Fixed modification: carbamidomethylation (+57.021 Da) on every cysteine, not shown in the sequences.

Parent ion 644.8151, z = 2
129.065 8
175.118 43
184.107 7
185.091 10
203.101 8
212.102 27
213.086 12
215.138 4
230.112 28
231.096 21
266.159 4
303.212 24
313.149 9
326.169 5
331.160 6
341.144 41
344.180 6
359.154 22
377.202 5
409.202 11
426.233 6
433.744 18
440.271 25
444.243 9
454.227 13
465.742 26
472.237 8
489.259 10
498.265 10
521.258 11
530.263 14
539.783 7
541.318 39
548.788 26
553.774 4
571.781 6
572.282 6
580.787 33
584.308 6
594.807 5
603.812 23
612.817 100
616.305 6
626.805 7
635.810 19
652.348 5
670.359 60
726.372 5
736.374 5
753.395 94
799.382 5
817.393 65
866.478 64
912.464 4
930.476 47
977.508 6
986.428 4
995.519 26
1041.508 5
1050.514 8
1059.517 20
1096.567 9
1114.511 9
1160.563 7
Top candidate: GATELM(ox)ETHKR
Confidence in the match: 99%
Mods: oxidation on M6
Precursor error: -6.6 ppm
Share of listed intensity explained: 91%
Bonds covered: 10 of 10
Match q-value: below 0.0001
Source protein: Thioredoxin family protein (Fjoh_0571, A5FMG8)
Location: 154-164
Measured neutral mass: 1287.616 Da
Order not shown by the fragments: none
Explained peaks:
  175.118 y1
  303.212 y2
  440.271 y3
  541.318 y4
  670.359 y5
  817.393 y6
  409.202 y6^2
  930.476 y7
  465.742 y7^2
  1059.517 y8
  530.263 y8^2
  1160.563 y9
  580.787 y9^2
  616.305 y10^2
  129.065 b2
  230.112 b3
  359.154 b4
  472.237 b5
  986.428 b9
  1114.511 b10
  652.348 y5-H2O
  753.395 y6-CH4SO
  799.382 y6-H2O
  377.202 y6-CH4SO^2
  866.478 y7-CH4SO
  912.464 y7-H2O
  433.744 y7-CH4SO^2
  995.519 y8-CH4SO
  1041.508 y8-H2O
  498.265 y8-CH4SO^2
  521.258 y8-H2O^2
  1096.567 y9-CH4SO
  548.788 y9-CH4SO^2
  571.781 y9-H2O^2
  584.308 y10-CH4SO^2
  212.102 b3-H2O
  341.144 b4-H2O
  454.227 b5-H2O
  1050.514 b10-CH4SO
  331.160 a4
  444.243 a5
  612.817 p-CH4SO^2
  635.810 p-H2O^2
  203.101 int. TE-CO
  213.086 int. TE-H2O
  231.096 int. TE
  266.159 int. HK
  326.169 int. TEL-H2O
  344.180 int. TEL
  572.282 y9-H2O^2 13C

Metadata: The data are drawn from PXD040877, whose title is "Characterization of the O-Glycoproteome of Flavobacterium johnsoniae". The material is from Flavobacterium johnsoniae UW101. The sample: strain: UW101; material: soluble fraction; extract: SDS-PAGE gel bands, trypsin digest. Peptides were generated by digestion with trypsin. Measured on Orbitrap Fusion Lumos.